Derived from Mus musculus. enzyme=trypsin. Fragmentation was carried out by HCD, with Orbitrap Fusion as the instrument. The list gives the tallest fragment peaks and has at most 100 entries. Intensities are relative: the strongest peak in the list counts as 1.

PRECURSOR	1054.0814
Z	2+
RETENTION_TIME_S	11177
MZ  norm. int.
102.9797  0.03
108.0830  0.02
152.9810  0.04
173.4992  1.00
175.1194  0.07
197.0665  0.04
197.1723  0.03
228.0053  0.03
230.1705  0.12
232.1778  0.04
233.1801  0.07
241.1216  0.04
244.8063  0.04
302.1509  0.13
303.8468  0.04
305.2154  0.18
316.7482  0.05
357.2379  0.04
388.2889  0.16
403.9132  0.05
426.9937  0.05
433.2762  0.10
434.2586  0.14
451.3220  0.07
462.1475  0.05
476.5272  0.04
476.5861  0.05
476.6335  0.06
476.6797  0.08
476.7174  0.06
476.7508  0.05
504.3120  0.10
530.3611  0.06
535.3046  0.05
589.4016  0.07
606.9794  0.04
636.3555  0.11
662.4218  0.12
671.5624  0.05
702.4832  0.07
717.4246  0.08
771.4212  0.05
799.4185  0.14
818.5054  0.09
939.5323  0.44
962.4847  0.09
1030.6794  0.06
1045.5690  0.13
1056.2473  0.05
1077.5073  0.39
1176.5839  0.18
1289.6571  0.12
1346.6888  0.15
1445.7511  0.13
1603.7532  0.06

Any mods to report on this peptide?
Yes. To be listed: a TMTpro tag on the N-terminus and a TMTpro tag on K11.

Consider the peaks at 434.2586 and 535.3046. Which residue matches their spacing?
Gap: 101.0460 | Match: threonine (T) | Residue mass: 101.0477

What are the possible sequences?
(+304.21)-ETTYYDVLGVK(+304.21)PN (0.99)

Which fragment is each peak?
662.42 y_3 | 818.51 y_5 | 434.26 b_1 | 535.30 b_2 | 636.36 b_3 | 799.42 b_4 | 962.48 b_5 | 1077.51 b_6 | 1176.58 b_7 | 1289.66 b_8 | 1346.69 b_9 | 1445.75 b_10 | 939.53 b_11^2+ | 771.42 a_4 | 1045.57 precursor-NH3^2+ | 589.40 GVK(+304.21) internal | 702.48 LGVK(+304.21) internal | 305.22 tag ion

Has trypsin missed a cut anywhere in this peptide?
No.

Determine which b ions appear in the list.
b1, b2, b3, b4, b5, b6, b7, b8, b9, b10 and b11.

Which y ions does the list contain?
y3 and y5.

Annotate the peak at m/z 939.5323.
m/z 939.5323 is assigned as b_11^2+, that is, the first 11 residues (ETTYYDVLGVK), charge 2+.